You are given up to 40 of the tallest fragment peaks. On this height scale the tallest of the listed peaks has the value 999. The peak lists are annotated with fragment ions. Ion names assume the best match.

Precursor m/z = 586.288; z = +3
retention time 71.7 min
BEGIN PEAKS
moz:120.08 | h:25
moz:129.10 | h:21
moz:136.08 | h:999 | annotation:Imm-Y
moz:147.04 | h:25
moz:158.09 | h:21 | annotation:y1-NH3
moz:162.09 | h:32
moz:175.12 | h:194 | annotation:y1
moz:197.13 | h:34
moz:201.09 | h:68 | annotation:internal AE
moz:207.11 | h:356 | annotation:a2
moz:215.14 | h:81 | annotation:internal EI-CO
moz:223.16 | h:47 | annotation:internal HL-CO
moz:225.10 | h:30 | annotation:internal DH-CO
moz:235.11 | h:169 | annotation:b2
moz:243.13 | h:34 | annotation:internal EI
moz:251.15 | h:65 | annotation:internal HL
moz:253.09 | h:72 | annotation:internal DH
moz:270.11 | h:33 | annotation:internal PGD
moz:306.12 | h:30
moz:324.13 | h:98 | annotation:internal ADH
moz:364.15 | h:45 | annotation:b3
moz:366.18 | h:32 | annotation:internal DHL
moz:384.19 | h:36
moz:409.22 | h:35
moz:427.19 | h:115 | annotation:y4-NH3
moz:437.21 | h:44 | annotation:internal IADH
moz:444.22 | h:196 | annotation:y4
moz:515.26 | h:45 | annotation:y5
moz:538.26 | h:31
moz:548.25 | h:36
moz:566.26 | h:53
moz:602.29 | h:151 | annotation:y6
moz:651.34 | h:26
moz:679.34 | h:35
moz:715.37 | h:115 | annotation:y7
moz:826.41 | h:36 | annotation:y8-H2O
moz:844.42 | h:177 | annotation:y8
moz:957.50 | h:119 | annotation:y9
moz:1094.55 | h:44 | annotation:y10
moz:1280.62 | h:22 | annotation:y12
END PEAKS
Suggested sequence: YAEIADHLELSAPGDR
Reliability: 0.99
Other contenders: none
Modified residues: none
Explained intensity: 89%
Bonds covered: 11 of 15
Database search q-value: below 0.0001
From protein: Aldehyde-alcohol dehydrogenase (adhE, B4EXR9)
Protein positions: 775-790
Neutral mass: 1755.842 Da
Order not fixed by the main ion series: Y1-A2, A5-D6, P13-D15

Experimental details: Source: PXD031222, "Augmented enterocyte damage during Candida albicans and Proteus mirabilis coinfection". Species in the dataset: Candida albicans and Proteus mirabilis HI4320. Digestion protease: trypsin. Note that the instrument was Q Exactive HF.